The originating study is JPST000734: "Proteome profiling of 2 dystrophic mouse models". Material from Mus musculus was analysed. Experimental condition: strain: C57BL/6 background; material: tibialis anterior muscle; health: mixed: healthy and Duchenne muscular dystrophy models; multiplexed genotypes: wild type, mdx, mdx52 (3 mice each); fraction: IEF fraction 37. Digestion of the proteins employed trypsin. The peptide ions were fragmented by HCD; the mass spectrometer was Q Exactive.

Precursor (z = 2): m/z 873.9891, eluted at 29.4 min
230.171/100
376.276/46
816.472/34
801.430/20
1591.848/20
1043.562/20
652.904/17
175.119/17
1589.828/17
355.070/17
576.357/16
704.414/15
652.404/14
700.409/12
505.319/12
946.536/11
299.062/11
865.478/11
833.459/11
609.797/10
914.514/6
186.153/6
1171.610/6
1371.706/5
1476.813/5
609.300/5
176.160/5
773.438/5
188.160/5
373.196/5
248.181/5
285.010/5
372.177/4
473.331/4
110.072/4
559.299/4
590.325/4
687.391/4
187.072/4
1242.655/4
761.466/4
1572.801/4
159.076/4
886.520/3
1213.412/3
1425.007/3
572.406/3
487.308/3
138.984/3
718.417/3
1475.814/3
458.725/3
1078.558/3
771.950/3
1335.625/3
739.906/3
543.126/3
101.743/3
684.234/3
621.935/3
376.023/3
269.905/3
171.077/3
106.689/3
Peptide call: DAQEK(tmt)LEQAEK(tmt)
ID confidence: near certain
Modifications: a TMT 6/10/11-plex tag on K5 and a TMT 6/10/11-plex tag on K11
Elemental formula: C69[13C]8H129N17[15N]2O26
Calculated monoisotopic mass: 1745.9565 Da
Precursor mass error: +4.1 ppm
From protein: Tropomyosin beta chain (Tpm2, P58774)
Location: 66-76
Taxon: Mus musculus
Observed mass: 1745.964 Da
Matched peaks:
230.171/100 whole tag
376.276/46 y1
816.472/34 y10^2
801.430/20 b5
1591.848/20 none
1043.562/20 b7
652.904/17 y7^2 M+1
175.119/17 none
1589.828/17 none
355.070/17 none
576.357/16 y3
704.414/15 y4
652.404/14 y7^2
700.409/12 none
505.319/12 y2
946.536/11 y6
299.062/11 none
865.478/11 parent-NH3^2
833.459/11 y5
609.797/10 none
914.514/6 b6
186.153/6 none
1171.610/6 b8
1371.706/5 b10
1476.813/5 none
609.300/5 none
176.160/5 none
773.438/5 a5
188.160/5 none
373.196/5 none
248.181/5 none
285.010/5 none
372.177/4 none
473.331/4 none
110.072/4 none
559.299/4 none
590.325/4 none
687.391/4 y4-NH3
187.072/4 b2
1242.655/4 b9
761.466/4 none
1572.801/4 none
159.076/4 a2
886.520/3 a6
1213.412/3 none
1425.007/3 none
572.406/3 none
487.308/3 y2-H2O
138.984/3 none
718.417/3 none
1475.814/3 none
458.725/3 none
1078.558/3 none
771.950/3 y9-H2O^2
1335.625/3 none
739.906/3 none
543.126/3 none
101.743/3 none
684.234/3 none
621.935/3 none
376.023/3 none
269.905/3 none
171.077/3 none
106.689/3 none